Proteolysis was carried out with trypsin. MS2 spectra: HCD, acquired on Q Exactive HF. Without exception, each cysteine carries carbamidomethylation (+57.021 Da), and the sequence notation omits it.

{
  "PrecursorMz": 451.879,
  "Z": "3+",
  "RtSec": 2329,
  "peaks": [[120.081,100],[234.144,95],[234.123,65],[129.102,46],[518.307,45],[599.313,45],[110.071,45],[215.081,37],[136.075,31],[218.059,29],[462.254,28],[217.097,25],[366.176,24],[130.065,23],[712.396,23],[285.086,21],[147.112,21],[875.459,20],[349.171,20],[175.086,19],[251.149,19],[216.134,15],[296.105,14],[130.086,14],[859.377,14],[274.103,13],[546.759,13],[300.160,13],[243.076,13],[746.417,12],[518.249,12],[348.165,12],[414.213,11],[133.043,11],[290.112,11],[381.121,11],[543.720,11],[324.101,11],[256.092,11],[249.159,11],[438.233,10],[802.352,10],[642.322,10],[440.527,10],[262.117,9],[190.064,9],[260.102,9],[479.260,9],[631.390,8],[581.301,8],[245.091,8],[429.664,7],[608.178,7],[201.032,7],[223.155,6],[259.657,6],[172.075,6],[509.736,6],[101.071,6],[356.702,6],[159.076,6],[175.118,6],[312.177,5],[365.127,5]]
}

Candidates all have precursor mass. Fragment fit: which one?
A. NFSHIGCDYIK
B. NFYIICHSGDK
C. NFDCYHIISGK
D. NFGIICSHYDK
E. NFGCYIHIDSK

E
Tally of matched b and y ions: 3 for A, 4 for B, 3 for C, 4 for D and 14 for E.

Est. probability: 99%
Peak identities: imm. F (120.081), y2 (234.144), a2 (234.123), y1-H2O (129.102), y5 (599.313), imm. H (110.071), imm. Y (136.075), int. GC (218.059), y4 (462.254), int. HID (366.176), y6 (712.396), y1 (147.112), y7 (875.459), y3 (349.171), y3 2+ (175.086), int. IH (251.149), y2-H2O (216.134), int. CY-CO (296.105), y1-NH3 (130.086), y9 2+ (546.759), y5 2+ (300.160), y8 2+ (518.249), int. YIH (414.213), imm. C(cam) (133.043), int. GCY (381.121), int. CY (324.101), y7 2+ (438.233), b2 (262.117), int. GC-CO (190.064), int. IHID (479.260), y5-H2O (581.301), b2-NH3 (245.091), int. IH-CO (223.155), y8-NH3 2+ (509.736), y6 2+ (356.702), int. FGC (365.127)